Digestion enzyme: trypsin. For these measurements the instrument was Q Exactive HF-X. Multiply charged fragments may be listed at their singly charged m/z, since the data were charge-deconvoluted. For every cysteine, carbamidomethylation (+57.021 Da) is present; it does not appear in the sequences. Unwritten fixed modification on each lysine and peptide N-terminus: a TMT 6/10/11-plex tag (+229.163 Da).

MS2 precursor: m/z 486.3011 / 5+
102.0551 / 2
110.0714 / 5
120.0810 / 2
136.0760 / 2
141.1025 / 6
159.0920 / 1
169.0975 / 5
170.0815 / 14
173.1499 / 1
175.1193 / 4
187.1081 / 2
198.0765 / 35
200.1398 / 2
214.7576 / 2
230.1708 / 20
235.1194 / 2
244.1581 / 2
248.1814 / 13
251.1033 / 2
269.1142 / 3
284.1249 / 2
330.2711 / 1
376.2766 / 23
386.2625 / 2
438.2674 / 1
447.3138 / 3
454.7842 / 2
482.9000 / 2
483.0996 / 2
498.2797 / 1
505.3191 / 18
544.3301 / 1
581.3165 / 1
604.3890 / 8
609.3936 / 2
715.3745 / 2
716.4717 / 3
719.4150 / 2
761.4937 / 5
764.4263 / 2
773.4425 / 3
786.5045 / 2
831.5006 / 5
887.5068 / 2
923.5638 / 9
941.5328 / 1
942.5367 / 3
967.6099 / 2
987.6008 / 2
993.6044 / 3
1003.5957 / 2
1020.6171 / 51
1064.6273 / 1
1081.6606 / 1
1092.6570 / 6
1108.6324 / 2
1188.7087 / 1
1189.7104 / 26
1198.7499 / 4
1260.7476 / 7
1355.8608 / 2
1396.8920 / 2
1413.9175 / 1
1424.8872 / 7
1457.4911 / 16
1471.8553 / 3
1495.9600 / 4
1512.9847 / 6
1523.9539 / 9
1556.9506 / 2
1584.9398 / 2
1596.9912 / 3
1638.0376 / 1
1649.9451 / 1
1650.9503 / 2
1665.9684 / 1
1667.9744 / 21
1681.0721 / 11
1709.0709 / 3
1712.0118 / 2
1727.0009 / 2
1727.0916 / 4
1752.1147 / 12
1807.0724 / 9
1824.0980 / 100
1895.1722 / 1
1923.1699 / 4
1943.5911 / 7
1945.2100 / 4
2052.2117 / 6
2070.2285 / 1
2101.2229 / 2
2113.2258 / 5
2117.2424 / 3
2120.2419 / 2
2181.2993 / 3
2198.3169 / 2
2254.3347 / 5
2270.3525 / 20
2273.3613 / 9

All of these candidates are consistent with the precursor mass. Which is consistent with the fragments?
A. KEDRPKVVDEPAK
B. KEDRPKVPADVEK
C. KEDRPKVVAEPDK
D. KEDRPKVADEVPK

B

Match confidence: 0.99
Matched peaks:
| m/z | ion |
|---|---|
| 1824.10 | b10 |
| 376.28 | y1 |
| 230.17 | tag ion |
| 505.32 | y2 |
| 1681.07 | a9 |
| 1807.07 | b10-NH3 |
| 1523.95 | b7-NH3 |
| 604.39 | y3 |
| 1424.89 | b6-NH3 |
| 2052.21 | b12 |
| 831.50 | b3 |
| 1923.17 | b11 |
| 1596.99 | y10 |
| 1709.07 | b9 |
| 716.47 | b2 |
| 102.06 | immonium E |
| 284.12 | PAD internal |
| 719.42 | y4 |
| 987.60 | b4 |
| 482.90 | parent-NH3(5+) |
| 1712.01 | y11 |
| 887.51 | y6 |
| 244.16 | y2-H2O(2+) |
| 483.10 | parent-NH3(5+) 13C |
| 1895.17 | a11 |
| 1638.04 | b8 |